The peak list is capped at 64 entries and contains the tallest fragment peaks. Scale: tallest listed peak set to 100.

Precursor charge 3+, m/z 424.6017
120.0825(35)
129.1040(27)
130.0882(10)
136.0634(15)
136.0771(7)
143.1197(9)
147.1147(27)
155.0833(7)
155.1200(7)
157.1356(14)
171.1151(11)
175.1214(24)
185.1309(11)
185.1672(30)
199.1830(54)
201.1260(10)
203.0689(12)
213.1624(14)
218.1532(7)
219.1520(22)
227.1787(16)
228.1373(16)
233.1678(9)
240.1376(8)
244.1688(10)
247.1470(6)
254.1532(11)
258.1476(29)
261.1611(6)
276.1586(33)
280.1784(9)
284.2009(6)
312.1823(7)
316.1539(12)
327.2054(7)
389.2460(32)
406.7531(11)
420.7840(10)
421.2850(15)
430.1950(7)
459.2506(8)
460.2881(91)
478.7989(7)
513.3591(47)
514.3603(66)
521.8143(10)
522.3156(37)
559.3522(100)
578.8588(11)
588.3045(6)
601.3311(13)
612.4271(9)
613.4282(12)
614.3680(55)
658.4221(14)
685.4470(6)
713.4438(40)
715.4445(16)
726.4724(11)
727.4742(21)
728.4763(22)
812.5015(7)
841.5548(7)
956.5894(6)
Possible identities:
1. KFLAPGVVAIEK | 0.99
Elemental formula: C61H102N14O15 | Matched intensity: 51% | Backbone bonds with an ion: 7 of 11 | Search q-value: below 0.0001 | Precursor neutral mass: 1270.783 Da | Order not fixed by the main ion series: K1-P5
Fragment assignments:
147.1147 → y1
276.1586 → y2
389.2460 → y3
460.2881 → y4
559.3522 → y5
280.1784 → y5++
658.4221 → y6
715.4445 → y7
614.3680 → b6
713.4438 → b7
812.5015 → b8
406.7531 → b8++
129.1040 → y1-H2O
130.0882 → y1-NH3
258.1476 → y2-H2O
685.4470 → a7
143.1197 → int. VA-CO
155.0833 → int. PG
157.1356 → int. LA-CO
171.1151 → int. VA
185.1309 → int. LA
233.1678 → int. FL-CO
254.1532 → int. PGV
261.1611 → int. FL
284.2009 → int. VAI
327.2054 → int. GVVA
120.0825 → immonium F

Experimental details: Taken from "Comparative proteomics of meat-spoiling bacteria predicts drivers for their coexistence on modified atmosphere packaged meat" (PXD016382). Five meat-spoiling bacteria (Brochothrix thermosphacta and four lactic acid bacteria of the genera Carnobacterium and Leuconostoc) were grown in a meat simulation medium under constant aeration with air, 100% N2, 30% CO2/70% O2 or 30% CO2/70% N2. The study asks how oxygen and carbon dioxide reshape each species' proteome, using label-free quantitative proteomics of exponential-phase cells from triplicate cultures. Proteins were cut into peptides with trypsin. Instrument: Q Exactive HF-X; fragmentation: HCD.